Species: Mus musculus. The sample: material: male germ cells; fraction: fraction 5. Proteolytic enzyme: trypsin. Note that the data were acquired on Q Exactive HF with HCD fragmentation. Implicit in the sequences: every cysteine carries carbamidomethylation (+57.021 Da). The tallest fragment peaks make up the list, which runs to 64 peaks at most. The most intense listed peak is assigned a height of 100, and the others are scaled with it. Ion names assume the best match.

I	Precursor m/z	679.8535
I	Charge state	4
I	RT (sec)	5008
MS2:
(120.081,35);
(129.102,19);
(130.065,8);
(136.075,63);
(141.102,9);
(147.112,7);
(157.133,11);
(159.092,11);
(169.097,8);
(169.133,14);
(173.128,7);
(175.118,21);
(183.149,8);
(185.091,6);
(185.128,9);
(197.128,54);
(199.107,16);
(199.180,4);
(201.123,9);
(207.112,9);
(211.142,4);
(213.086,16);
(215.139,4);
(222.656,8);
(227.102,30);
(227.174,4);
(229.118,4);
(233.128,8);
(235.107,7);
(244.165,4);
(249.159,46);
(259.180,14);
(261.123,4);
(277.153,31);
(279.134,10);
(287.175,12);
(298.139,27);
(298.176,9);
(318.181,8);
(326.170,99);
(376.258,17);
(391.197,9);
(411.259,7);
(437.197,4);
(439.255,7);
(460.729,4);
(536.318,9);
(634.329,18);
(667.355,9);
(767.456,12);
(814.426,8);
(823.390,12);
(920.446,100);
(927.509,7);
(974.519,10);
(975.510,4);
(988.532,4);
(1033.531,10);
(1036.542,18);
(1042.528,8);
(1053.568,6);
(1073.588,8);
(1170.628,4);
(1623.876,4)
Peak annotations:
y_1: 175.118
y_4: 536.318
y_5: 667.355
y_6: 814.426
y_7: 927.509
y_8: 1042.528
y_9: 1170.628
y_13: 1623.876
y_17^2+: 1036.542
b_2: 277.153
a_2: 249.159
APE internal: 298.139
immonium F: 120.081
immonium Y: 136.075
Proposed sequence: IYAPEAPYTSPDKLKDIFMFITR (fairly high)
Elemental formula: C128H194N28O35S | Theoretical neutral mass: 2715.3982 Da | Error: -4.9 ppm | Backbone bonds with an ion: 10 of 22 | Neutral mass: 2715.385 Da